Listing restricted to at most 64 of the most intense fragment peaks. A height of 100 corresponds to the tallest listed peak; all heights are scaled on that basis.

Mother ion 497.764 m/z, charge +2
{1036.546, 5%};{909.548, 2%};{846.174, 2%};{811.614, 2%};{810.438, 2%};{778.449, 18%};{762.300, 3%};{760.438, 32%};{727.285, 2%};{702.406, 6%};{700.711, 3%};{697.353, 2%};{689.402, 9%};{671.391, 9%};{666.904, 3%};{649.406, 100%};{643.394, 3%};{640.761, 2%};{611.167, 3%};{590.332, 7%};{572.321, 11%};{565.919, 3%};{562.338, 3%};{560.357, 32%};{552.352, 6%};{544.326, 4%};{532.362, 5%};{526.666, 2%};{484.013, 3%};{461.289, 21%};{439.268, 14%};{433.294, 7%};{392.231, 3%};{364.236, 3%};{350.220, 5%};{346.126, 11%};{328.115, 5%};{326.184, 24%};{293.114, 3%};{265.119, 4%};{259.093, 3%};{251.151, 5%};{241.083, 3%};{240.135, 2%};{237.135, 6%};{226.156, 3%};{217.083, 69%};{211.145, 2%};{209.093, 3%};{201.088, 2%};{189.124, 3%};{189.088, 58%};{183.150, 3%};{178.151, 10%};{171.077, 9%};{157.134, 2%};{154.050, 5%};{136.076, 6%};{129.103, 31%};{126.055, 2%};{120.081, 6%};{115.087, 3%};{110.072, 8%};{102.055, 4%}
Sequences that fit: {"SEEPLLHVA": "99%"}
Molecular formula: C44H71N11O15
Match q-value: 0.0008
Protein: 3'-5' exoribonuclease HELZ2 (HELZ2, Q9BYK8)
Residues: 436-444
Taxon: Homo sapiens
Residues whose order the peaks leave open: S1-E2, V8-A9
Interpreted peaks:
mz,ion
102.055,Imm-E
110.072,Imm-H
183.150,internal PL-CO
189.088,a2
189.124,y2
211.145,internal PL
217.083,b2
237.135,internal HV
241.083,internal EE-H2O
251.151,internal LH
259.093,internal EE
326.184,y3
328.115,b3-H2O
346.126,b3
350.220,internal LHV
364.236,internal LLH
439.268,y4
461.289,internal PLLH
552.352,y5
560.357,internal PLLHV
649.406,y6
760.438,y7-H2O
778.449,y7

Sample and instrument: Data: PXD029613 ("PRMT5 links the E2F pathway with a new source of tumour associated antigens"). The sample was taken from Homo sapiens. Recorded for this sample: strain: HCT116; material: colon cancer cells. Undigested sample; no protease applied. What were the spectra measured on? Orbitrap Fusion Lumos.